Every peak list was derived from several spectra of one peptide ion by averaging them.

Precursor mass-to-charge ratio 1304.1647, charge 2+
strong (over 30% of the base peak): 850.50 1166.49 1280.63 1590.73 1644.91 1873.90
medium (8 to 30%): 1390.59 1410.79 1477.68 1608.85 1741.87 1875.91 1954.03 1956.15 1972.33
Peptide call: [+304.2054]-SWGVDDMALESLFSEQGK[+304.2054] (0.60)
Fragment assignments: 1873.90 (y14), 1166.49 (b8), 1608.85 (b12), 1741.87 (y13-17), 1956.15 (y15-17), 1390.59 (b10-18), 1477.68 (b11-18), 1590.73 (b12-18), 1954.03 (b15-18)

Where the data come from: Origin (species): Arabidopsis thaliana. Method used for fragmentation: CID. Fragment masses are of low resolution, good to about 0.5 m/z.